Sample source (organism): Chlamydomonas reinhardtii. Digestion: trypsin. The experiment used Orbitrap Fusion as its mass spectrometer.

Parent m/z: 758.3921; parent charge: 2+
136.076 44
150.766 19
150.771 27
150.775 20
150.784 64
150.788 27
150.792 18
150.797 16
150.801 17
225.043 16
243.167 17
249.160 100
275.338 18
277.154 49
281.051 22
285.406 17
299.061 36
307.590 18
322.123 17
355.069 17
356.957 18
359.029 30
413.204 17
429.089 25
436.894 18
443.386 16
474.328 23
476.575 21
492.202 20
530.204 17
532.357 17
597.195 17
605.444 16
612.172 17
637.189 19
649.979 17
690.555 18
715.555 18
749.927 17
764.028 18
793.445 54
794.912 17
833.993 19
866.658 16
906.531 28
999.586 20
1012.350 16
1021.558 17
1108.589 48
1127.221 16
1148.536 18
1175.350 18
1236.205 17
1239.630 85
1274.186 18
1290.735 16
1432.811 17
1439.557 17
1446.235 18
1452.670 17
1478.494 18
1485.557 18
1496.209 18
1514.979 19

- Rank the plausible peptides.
  LYMSDIGDFLTIK
Chance of being right: 99%
Also possible: -

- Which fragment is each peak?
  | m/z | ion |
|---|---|
| 474.33 | y4+ |
| 793.45 | y7+ |
| 906.53 | y8+ |
| 1021.56 | y9+ |
| 1108.59 | y10+ |
| 1239.63 | y11+ |
| 277.15 | b2+ |
| 243.17 | y2-NH3+ |
| 249.16 | a2+ |
| 136.08 | imm Y |

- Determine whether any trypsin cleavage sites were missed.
  No site was missed.

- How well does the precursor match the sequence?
  m/z calculated: 758.3918. Resulting error: +0.4 ppm.

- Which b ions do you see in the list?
  b2.

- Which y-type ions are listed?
  y4, y7, y8, y9, y10 and y11.